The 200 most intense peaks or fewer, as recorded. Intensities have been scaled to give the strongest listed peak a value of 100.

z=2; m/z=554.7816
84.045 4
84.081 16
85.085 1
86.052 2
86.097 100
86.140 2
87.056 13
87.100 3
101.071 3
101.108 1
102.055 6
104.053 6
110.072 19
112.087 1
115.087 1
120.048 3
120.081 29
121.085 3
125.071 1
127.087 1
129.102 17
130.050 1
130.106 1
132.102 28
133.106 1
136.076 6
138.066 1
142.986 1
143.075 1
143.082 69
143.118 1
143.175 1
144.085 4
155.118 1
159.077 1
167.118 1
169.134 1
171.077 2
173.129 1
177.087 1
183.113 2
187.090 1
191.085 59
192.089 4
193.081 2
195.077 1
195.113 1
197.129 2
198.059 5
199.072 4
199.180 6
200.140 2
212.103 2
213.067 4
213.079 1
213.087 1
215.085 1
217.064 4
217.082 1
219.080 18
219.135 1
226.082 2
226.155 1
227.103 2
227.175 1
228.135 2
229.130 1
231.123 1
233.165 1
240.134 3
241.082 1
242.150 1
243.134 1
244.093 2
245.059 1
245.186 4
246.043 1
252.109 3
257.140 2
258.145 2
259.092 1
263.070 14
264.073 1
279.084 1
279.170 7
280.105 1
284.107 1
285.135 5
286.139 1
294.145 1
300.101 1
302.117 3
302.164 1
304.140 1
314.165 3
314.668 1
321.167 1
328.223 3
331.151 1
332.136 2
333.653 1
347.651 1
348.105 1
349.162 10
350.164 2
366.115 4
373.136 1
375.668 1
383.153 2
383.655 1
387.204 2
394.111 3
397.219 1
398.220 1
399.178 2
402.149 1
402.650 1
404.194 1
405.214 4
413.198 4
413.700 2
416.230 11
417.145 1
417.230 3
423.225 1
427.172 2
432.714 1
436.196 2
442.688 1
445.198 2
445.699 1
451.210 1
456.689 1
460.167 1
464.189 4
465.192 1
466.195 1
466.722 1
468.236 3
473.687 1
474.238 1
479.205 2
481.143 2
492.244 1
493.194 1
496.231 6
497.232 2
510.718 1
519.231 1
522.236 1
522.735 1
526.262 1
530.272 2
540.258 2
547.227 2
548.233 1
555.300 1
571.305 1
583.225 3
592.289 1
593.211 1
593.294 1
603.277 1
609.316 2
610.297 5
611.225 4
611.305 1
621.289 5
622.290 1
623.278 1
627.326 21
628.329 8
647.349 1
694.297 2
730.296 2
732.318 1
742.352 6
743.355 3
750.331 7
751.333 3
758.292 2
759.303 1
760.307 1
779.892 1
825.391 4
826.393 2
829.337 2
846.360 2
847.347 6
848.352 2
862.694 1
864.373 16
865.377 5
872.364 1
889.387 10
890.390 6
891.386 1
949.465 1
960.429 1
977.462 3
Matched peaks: imm. E-H2O 84.045, imm. K-NH3 84.081, imm. K-NH3 13C 85.085, imm. L/I 86.097, imm. N 87.056, imm. L/I 13C 87.100, a1 101.108, imm. E 102.055, imm. F 120.081, imm. F 13C 121.085, y1 132.102, y1 13C 133.106, y2-H2O 227.175, b2-H2O 240.134, y2 245.186, b2 258.145, internal EEN 373.136, b6^2+ 375.668, b3-H2O 387.204, b3 405.214, internal SEEN 460.167, b4-H2O 474.238, b4 492.244, internal EFSE 493.194, a5 593.294, b5-H2O 603.277, b5 621.289, b5 13C 622.290, b6-H2O 732.318, b6 750.331, b6 13C 751.333, b7-H2O 846.360, b7-NH3 847.347, b7-NH3 13C 848.352, b7 864.373, b7 13C 865.377, a8 949.465, b8-NH3 960.429, b8 977.462
Plausible peptides:
1. KEFSEENIL [firm]
Mods: none; Chemical formula: C49H77N11O18; Precursor mass error: +3.5 ppm; Cleavages seen: 7 of 8; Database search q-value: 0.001; From protein: Regulator of G-protein signaling 12 (RGS12, O14924); Measured neutral mass: 1107.549 Da; Order taken from the database: K1-E2
Probable second peptide in the scan: SMM[Oxidation]DPNHFL (2+, m/z 554.24): b2 219.080, y2 279.170, b3 366.115, y3 416.230, b4 481.143, y4 530.272, y5 627.326, y6 742.352, y7 889.387

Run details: Sample organism: Homo sapiens. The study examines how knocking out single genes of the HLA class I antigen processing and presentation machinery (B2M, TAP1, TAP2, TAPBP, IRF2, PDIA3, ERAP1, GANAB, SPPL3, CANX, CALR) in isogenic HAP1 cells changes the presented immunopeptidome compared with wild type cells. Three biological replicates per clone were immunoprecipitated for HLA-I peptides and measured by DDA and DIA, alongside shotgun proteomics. Conditions of this sample: strain: HAP1; material: cultured cells; extract: HLA class I immunopeptides (W6/32 immunoprecipitation). No protease was used to prepare these peptides. Fragmentation by HCD; spectra measured on Q Exactive HF.